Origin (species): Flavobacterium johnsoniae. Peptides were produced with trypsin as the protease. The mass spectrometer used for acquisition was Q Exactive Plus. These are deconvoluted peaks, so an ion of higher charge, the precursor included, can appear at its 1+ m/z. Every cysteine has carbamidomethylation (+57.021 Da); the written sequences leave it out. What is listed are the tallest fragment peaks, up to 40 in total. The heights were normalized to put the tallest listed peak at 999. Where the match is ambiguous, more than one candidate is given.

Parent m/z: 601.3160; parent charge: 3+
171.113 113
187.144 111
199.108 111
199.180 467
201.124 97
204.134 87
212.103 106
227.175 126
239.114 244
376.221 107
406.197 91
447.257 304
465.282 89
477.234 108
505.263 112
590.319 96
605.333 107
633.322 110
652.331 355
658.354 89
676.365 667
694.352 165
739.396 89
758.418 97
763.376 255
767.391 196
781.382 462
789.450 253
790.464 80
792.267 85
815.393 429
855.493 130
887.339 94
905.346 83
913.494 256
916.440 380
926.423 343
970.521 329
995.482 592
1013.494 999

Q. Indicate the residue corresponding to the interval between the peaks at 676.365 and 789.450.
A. gap=113.085; residue=leucine or isoleucine (L/I); residue mass=113.084

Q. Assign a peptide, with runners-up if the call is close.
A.
1. AKYELALPTYFETQK	almost certain

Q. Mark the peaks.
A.
internal-PT-CO 171.11
internal-PT 199.11
y3 376.22
internal-YEL 406.20
internal-YELA 477.23
y4 505.26
b5 605.33
y5 652.33
b6-H2O 658.35
b6 676.37
b7 789.45
y6 815.39
y7 916.44
b9-NH3 970.52
y8-H2O 995.48
y8 1013.49

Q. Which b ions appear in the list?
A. b5, b6 and b7.